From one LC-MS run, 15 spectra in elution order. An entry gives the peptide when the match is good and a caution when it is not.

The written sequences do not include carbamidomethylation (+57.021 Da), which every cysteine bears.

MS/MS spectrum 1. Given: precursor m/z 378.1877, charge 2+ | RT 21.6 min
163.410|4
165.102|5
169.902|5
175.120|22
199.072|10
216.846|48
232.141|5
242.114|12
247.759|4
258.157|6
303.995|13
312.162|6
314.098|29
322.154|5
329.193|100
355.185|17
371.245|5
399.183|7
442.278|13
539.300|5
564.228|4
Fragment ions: none
Top hit: not identified

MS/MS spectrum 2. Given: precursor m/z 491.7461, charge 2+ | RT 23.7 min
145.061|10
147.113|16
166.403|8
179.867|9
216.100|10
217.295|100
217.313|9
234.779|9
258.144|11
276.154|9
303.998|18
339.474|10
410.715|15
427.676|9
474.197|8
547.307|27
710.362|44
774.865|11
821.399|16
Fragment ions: {"147.113": "y1 +K", "276.154": "y2 +E", "547.307": "y5 +GTL", "710.362": "y6 +Y", "145.061": "b2 +GS", "258.144": "y2-H2O", "821.399": "y7-NH3", "410.715": "y7-H2O++", "216.100": "internal SQ"}
Top hit: GSQYGTLEK, probability 0.95
Modified residues: none; Error: +0.9 ppm; Explained intensity: 45%; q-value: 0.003

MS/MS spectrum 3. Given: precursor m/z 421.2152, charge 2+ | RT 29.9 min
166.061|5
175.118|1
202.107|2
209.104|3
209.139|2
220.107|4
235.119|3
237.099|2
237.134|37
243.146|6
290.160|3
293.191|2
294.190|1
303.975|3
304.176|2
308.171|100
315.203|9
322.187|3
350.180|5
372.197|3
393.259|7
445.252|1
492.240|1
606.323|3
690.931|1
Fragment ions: none
Top hit: unassigned

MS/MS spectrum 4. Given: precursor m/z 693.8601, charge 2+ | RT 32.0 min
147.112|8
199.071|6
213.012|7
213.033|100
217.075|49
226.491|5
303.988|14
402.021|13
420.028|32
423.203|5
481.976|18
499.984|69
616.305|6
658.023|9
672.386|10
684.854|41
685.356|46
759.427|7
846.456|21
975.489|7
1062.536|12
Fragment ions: {"147.112": "y1 +K", "672.386": "y6", "759.427": "y7 +S", "846.456": "y8 +S", "975.489": "y9 +E", "1062.536": "y10 +S", "684.854": "p-H2O++", "685.356": "p-NH3++"}
Top hit: QPVSESSPVETVK, probability 0.98
Modified residues: none; Error: +1.3 ppm; Explained intensity: 31%; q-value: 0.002

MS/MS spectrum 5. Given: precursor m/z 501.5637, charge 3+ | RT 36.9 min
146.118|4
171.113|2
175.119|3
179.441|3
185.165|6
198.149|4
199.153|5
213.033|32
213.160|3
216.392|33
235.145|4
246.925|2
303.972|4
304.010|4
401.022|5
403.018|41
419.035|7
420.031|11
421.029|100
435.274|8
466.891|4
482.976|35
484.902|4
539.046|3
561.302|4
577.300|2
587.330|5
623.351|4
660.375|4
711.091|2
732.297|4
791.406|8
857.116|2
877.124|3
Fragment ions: none
Top hit: unidentified

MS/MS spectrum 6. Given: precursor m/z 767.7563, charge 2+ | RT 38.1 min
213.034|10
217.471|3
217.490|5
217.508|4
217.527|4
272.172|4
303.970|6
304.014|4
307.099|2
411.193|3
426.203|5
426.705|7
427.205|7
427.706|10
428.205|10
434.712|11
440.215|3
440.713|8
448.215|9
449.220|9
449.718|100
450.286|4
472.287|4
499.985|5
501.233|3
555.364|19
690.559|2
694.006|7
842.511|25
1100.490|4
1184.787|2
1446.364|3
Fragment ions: none
Top hit: unassigned

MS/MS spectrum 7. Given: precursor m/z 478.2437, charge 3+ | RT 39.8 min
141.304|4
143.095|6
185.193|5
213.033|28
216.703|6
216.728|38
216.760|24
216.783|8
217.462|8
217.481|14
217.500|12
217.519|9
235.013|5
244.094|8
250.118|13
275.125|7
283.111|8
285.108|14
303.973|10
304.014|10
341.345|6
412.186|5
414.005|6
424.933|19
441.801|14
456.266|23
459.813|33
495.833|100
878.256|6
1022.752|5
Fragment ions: none
Top hit: no reliable match

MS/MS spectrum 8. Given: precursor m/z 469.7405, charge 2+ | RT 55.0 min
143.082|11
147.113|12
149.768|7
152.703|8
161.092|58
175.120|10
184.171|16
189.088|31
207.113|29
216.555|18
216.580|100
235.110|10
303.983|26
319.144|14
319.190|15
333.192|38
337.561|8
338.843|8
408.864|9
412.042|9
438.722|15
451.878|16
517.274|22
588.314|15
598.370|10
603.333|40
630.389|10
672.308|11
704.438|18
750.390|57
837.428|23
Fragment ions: {"147.113": "y1 +K", "333.192": "y2 +W", "603.333": "y5 +GNV", "750.390": "y6 +F", "837.428": "y7 +S", "189.088": "b2 +TS", "161.092": "a2"}
Top hit: TSFGNVWK, probability 0.90
Modified residues: none; Error: +0.7 ppm; Explained intensity: 38%; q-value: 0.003

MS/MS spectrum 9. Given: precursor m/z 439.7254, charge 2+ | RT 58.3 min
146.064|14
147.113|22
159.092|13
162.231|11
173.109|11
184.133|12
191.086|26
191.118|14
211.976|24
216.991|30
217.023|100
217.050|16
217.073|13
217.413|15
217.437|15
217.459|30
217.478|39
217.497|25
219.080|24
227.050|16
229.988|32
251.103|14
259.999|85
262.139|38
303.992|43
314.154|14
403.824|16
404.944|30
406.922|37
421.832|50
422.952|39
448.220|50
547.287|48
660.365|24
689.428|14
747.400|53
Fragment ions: {"147.113": "y1 +K", "262.139": "y2 +D", "448.220": "y3 +W", "547.287": "y4 +V", "660.365": "y5 +I", "747.400": "y6 +S", "219.080": "b2 +MS", "314.154": "b3-H2O", "191.086": "a2", "159.092": "Imm-W"}
Top hit: MSIVWDK, probability 0.98
Modified residues: none; Error: -0.6 ppm; Explained intensity: 30%; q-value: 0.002

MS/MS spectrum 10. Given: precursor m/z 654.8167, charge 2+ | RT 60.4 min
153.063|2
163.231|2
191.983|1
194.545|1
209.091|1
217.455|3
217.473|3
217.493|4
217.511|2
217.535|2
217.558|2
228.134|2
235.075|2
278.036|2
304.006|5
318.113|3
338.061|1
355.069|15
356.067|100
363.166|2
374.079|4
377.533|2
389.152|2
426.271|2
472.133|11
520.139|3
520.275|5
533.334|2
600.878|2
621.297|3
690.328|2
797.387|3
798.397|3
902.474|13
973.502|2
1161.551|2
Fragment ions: {"621.297": "y5", "902.474": "y8 +PAL", "973.502": "y9 +A", "235.075": "b2 +M[Oxidation]S", "318.113": "b3-H2O", "389.152": "b4-H2O"}
Top hit: M[Oxidation]STAPALPDFSR, probability 0.85 / something else, probability 0.15
Modified residues: oxidation on M1; Error: +0.7 ppm; Explained intensity: 12%; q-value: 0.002

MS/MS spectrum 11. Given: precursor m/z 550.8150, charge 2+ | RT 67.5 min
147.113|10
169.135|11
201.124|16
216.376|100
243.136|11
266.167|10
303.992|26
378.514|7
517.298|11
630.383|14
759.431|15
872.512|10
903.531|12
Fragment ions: {"147.113": "y1 +K", "517.298": "y4 +LQE", "630.383": "y5 +I", "759.431": "y6 +E", "872.512": "y7 +L", "201.124": "a2"}
Top hit: EVLEILQEK, probability 0.98
Modified residues: none; Error: +2.7 ppm; Explained intensity: 30%; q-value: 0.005

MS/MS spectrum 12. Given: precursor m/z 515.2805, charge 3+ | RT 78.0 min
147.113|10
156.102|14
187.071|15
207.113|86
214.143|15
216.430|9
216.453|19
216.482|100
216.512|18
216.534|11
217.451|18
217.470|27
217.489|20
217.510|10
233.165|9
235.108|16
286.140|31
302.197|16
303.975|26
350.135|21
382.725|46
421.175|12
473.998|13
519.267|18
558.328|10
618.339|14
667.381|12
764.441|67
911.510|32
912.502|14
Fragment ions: none
Top hit: no reliable match

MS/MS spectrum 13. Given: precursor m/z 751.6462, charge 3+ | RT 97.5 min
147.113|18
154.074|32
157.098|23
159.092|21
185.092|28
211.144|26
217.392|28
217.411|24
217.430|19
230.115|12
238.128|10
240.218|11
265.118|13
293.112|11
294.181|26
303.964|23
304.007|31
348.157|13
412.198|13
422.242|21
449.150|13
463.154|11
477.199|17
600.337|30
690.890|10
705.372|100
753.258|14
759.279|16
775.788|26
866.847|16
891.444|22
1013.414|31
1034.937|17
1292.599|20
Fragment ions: none
Top hit: unknown

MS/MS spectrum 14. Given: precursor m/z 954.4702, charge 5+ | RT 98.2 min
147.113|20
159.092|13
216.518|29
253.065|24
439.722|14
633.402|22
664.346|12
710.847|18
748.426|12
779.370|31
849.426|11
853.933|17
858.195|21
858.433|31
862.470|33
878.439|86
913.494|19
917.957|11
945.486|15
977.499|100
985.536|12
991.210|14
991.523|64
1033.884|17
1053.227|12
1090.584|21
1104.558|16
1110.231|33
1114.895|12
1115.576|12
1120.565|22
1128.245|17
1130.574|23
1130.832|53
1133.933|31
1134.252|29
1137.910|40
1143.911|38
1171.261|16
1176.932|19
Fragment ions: none
Top hit: no peptide assigned

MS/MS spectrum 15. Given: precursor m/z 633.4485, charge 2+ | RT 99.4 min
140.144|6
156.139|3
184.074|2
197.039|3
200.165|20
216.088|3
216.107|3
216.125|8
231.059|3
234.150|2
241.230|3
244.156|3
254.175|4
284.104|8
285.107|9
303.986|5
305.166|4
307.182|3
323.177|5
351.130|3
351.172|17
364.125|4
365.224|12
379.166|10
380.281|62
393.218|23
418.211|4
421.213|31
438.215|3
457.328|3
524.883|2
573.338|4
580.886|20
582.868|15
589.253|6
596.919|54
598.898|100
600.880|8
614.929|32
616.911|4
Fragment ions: none
Top hit: unidentified

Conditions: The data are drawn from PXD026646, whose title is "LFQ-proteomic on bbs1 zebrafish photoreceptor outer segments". organism=Danio rerio. Recorded for this sample: material: photoreceptor outer segments (retina); genotype: wild type sibling; time: adult, 5 months; extract: sucrose gradient enriched outer segments. Digestion protease: trypsin. The mass spectrometer used was Q Exactive HF, with HCD as the fragmentation method.